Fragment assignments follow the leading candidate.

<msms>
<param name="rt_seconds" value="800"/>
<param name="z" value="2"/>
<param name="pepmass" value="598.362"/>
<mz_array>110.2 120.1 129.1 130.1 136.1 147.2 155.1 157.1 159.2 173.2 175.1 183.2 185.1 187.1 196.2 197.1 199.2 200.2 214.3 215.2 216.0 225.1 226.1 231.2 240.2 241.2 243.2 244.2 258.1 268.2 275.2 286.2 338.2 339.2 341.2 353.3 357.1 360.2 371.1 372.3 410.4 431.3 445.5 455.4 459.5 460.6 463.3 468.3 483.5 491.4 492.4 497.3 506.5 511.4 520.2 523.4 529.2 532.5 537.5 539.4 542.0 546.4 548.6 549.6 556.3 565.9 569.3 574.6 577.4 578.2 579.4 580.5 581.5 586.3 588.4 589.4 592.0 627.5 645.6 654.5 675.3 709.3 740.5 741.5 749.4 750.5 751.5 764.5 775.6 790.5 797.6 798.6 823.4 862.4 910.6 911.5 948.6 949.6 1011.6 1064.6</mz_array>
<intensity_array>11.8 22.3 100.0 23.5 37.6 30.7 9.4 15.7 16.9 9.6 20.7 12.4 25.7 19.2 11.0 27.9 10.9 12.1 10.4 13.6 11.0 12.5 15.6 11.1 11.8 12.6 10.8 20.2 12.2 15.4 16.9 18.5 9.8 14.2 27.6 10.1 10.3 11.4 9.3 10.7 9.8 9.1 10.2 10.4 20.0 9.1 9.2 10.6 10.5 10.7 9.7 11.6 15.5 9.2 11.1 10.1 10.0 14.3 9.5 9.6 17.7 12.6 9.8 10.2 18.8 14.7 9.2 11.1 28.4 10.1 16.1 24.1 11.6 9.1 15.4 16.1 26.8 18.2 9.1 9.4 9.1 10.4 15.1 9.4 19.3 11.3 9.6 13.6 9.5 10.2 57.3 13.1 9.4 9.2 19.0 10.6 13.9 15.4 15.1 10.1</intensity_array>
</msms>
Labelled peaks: y1 +K (147.2), y2 +K (275.2), y5 +GSH (556.3), y6 +A (627.5), y7 +L (740.5), y8 +G (797.6), y9 +L (910.6), y10 +T (1011.6), y10++ (506.5), y11++ +A (542.0), b2 +IA (185.1), b3 +T (286.2), b6 +LGL (569.3), y1-H2O (129.1), y5-NH3 (539.4), y11-H2O (1064.6), b3-H2O (268.2), a2 (157.1), precursor-H2O++ (589.4), Imm-H (110.2), y7 isotope (741.5), y8 isotope (798.6), y9 isotope (911.5)
Proposed peptides:
  IATLGLAGSHKK [very strong]
Chemical formula: C53H94N16O15
Calculated monoisotopic mass: 1194.7085 Da
Intensity explained: 32%
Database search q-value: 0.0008
Source protein: 4-hydroxy-3-methylbut-2-en-1-yl diphosphate synthase (flavodoxin) (ispG, P57374)
Precursor neutral mass: 1194.709 Da

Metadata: Organism of origin: Buchnera aphidicola str. APS (Acyrthosiphon pisum). Sample conditions: strain: APS (symbiont of Acyrthosiphon pisum); material: Buchnera cells isolated from pea aphids; host: Acyrthosiphon pisum line LSR1, 4th instar. The peptides result from digestion with trypsin. Analysis was carried out on Orbitrap Fusion. Expect fragment mass errors of up to 0.5 m/z.